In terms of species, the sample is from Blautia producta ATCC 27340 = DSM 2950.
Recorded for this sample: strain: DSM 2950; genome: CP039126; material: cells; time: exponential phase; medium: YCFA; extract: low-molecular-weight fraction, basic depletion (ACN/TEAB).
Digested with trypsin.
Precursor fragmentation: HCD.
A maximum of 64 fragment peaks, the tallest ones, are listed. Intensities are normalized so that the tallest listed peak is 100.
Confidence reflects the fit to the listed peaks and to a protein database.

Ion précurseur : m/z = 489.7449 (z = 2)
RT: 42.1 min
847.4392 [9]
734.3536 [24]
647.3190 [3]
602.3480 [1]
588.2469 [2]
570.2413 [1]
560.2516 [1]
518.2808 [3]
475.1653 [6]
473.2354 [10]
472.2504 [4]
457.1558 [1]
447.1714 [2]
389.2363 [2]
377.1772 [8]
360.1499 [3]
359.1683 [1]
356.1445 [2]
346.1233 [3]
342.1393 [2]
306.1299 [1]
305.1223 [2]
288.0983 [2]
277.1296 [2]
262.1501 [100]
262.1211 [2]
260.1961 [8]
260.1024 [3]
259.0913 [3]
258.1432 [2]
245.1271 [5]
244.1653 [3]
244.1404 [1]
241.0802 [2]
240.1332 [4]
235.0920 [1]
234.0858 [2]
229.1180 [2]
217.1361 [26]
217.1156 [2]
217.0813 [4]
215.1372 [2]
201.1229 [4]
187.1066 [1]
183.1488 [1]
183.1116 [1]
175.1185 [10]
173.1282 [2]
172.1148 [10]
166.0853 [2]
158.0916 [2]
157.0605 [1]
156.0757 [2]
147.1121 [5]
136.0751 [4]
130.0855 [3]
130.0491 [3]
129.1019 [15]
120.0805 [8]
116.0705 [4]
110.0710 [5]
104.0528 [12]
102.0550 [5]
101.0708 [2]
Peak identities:
- 147.11: y1
- 260.20: y2
- 389.24: y3
- 518.28: y4
- 647.32: y5
- 734.35: y6
- 847.44: y7
- 245.13: b2
- 129.10: y1-H2O
- 130.09: y1-NH3
- 359.17: y6-NH3++
- 217.14: a2
- 346.12: int SEE
- 475.17: int SEEE
- 102.06: E immonium
- 104.05: M immonium
Top hit: MLSEEEIK - 99%
Modified residues: none; Formula: C41H71N9O16S; Theoretical neutral mass: 977.4739 Da; Mass error: +1.3 ppm; Matched intensity: 35%; Protein match: GatB/YqeY domain-containing protein (GXM18_13005, A0ABX6JBZ7); Protein positions: 92-99; Organism: Blautia producta